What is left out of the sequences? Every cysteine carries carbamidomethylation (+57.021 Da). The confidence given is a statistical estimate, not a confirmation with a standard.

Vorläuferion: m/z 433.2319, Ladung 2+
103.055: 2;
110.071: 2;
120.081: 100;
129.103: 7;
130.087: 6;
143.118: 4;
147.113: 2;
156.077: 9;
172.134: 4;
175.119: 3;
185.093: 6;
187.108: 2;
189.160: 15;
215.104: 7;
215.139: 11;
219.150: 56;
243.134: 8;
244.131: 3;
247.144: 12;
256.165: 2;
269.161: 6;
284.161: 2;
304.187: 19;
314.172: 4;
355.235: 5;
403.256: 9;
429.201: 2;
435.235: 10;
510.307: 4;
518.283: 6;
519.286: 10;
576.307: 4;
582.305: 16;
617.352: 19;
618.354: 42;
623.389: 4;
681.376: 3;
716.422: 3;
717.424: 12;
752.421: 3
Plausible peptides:
1. [Acetyl]-AAVFPYR: 99%
Mods: acetylation on the N-terminus; Cleavages seen: 4 of 6; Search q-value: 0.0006; Source protein: Pre-mRNA-processing-splicing factor 8 (PRPF8, A0A8V1ACE0); Organism: Gallus gallus; Neutral mass: 864.449 Da; Residues whose order the peaks leave open: A1-A2, P5-Y6
Fragment matches:
103.055: 2 [?];
110.071: 2 [?];
120.081: 100 [imm(F)];
129.103: 7 [?];
130.087: 6 [?];
143.118: 4 [?];
147.113: 2 [?];
156.077: 9 [?];
172.134: 4 [?];
175.119: 3 [y1];
185.093: 6 [b2];
187.108: 2 [?];
189.160: 15 [?];
215.104: 7 [?];
215.139: 11 [?];
219.150: 56 [?];
243.134: 8 [?];
244.131: 3 [?];
247.144: 12 [?];
256.165: 2 [a3];
269.161: 6 [?];
284.161: 2 [b3];
304.187: 19 [?];
314.172: 4 [?];
355.235: 5 [?];
403.256: 9 [?];
429.201: 2 [?];
435.235: 10 [y3];
510.307: 4 [?];
518.283: 6 [?];
519.286: 10 [?];
576.307: 4 [?];
582.305: 16 [y4];
617.352: 19 [?];
618.354: 42 [?];
623.389: 4 [?];
681.376: 3 [y5];
716.422: 3 [?];
717.424: 12 [?];
752.421: 3 [?]

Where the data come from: Digestion: trypsin. The spectra come from Q Exactive, and fragmentation was by HCD.